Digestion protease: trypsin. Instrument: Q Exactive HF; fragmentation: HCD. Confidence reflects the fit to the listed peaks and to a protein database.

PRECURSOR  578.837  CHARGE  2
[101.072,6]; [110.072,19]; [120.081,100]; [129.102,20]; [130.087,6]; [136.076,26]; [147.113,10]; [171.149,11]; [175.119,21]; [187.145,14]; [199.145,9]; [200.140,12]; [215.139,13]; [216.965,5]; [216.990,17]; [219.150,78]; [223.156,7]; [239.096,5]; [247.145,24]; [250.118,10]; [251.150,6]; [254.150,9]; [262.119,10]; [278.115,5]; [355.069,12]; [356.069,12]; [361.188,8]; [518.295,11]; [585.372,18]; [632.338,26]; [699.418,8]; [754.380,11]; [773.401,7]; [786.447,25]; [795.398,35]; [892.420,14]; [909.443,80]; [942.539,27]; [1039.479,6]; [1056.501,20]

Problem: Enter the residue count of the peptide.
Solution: Number of residues: 11.

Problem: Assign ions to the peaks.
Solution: y1 = 175.119, a2 = 187.145, b2 = 215.139, b3-H2O = 254.150, y5 = 585.372, y6 = 699.418, y7 = 786.447, y9 = 942.539

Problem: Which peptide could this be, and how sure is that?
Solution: LTGVSNPITVR
Estimated probability: 99%
Another precursor seems to contribute: VFNYNTLER, charge 2, m/z 578.29; its peaks: b2 = 247.145, b3 = 361.188, y4 = 518.295, y5 = 632.338, y6 = 795.398, y7 = 909.443